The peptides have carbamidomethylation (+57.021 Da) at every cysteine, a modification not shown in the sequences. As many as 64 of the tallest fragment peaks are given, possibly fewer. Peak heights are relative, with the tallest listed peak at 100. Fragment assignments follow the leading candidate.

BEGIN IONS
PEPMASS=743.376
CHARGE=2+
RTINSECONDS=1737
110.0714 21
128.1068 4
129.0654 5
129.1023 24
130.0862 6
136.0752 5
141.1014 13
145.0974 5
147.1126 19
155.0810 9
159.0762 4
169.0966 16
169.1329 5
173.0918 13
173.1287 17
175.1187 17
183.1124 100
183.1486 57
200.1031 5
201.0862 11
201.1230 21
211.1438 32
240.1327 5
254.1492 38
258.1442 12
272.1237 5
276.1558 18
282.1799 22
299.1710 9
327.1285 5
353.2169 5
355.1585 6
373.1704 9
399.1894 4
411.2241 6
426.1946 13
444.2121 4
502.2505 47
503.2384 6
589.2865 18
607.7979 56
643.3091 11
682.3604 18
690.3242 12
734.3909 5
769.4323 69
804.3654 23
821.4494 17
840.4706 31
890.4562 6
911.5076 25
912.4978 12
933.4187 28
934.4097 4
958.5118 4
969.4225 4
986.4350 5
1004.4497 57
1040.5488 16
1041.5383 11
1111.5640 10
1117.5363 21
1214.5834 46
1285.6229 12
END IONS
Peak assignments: 129.10 -> y_1-H2O | 130.09 -> y_1-NH3 | 141.10 -> AP-CO internal | 145.10 -> TA-CO internal | 147.11 -> y_1 | 155.08 -> TA-H2O internal | 169.10 -> AP internal | 173.09 -> TA internal | 173.13 -> a_2 | 183.11 -> b_2-H2O | 183.15 -> PL-CO internal | 201.09 -> AE internal | 201.12 -> b_2 | 211.14 -> PL internal | 254.15 -> b_3-H2O | 258.14 -> y_2-H2O | 276.16 -> y_2 | 282.18 -> APL internal | 353.22 -> APLA internal | 411.22 -> PLAE internal | 502.25 -> y_4 | 589.29 -> y_5 | 607.80 -> y_11^2+ | 643.31 -> y_12^2+ | 690.32 -> y_6 | 804.37 -> y_7 | 933.42 -> y_8 | 986.44 -> y_9-H2O | 1004.45 -> y_9 | 1117.54 -> y_10 | 1214.58 -> y_11 | 1285.62 -> y_12
Putative IDs:
#1 VTAPLAENTSPEEK: 99%
Monoisotopic mass: 1484.7359 Da; Share of listed intensity explained: 68%; Bond coverage: 11 of 13; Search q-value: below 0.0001; Protein: GMP synthase (glutamine-hydrolyzing) (PANT1444_LOCUS6923, A0A7S0HDV0); Measured neutral mass: 1484.737 Da

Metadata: The sample was prepared from Phaeocystis antarctica. The protease used was trypsin. MS used: Q Exactive.